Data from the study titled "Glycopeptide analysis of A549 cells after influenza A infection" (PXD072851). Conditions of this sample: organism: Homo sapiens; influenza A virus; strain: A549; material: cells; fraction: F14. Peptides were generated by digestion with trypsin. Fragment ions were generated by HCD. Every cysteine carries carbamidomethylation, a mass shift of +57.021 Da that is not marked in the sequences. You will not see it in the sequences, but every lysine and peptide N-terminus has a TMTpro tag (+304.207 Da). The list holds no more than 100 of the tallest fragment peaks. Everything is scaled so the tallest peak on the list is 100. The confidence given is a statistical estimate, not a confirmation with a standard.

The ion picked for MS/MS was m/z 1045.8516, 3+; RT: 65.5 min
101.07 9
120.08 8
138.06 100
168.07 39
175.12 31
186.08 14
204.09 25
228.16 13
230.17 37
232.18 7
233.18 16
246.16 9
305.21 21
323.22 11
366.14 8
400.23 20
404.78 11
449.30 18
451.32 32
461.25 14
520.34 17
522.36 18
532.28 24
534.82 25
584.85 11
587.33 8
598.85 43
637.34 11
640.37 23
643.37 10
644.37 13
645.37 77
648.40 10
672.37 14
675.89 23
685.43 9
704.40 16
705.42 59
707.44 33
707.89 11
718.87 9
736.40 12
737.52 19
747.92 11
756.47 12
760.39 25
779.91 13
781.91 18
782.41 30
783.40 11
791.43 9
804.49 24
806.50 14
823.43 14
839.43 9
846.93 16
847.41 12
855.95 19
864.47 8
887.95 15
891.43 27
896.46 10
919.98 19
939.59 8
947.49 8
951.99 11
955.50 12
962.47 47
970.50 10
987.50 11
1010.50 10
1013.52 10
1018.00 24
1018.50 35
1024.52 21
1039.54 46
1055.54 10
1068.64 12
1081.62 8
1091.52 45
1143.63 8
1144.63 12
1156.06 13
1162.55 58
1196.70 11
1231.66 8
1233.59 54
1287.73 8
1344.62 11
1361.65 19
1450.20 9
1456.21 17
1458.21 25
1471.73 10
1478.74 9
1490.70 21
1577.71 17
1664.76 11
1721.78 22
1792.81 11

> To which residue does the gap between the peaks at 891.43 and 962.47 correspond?
Spacing 71.04 -> alanine (A), residue mass 71.04.

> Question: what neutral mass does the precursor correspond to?
First m/z − 1.00728, then × 3: 3134.533 Da.

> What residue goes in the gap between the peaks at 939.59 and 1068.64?
The residue mass of glutamate (E) is 129.04, which matches the gap of 129.05.

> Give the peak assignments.
175.12 [y1 +R] | 246.16 [y2 +A] | 461.25 [y4 +SQ] | 532.28 [y5 +A] | 760.39 [y7 +EV] | 891.43 [y8 +M] | 962.47 [y9 +A] | 1091.52 [y10 +E] | 1162.55 [y11 +A] | 1233.59 [y12 +A] | 1361.65 [y13 +Q] | 1490.70 [y14 +E] | 1577.71 [y15 +S] | 1664.76 [y16 +S] | 1721.78 [y17 +G] | 1792.81 [y18 +A] | 737.52 [b1 +K] | 404.78 [b2^2 +A] | 939.59 [b3 +M] | 1068.64 [b4 +E] | 534.82 [b4^2] | 1196.70 [b5 +Q] | 598.85 [b5^2] | 672.37 [b6^2 +M[+15.9949]] | 707.89 [b7^2 +A] | 736.40 [b8^2 +G] | 779.91 [b9^2 +S] | 823.43 [b10^2 +S] | 887.95 [b11^2 +E] | 951.99 [b12^2 +Q] | 987.50 [b13^2 +A] | 1344.62 [y13-NH3] | 1024.52 [precursor-CH4SO^3] | 101.07 [Imm-Q] | 305.21 [whole tag]

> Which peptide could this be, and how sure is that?
1. KAMEQM[+15.9949]AGSSEQAAEAMEVASQAR, very strong

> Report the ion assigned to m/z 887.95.
The identity of the m/z 887.95 peak is b11^2: the first 11 residues (KAMEQMAGSSE), charge 2+.

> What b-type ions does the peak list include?
b1, b2, b3, b4, b5, b6, b7, b8, b9, b10, b11, b12 and b13.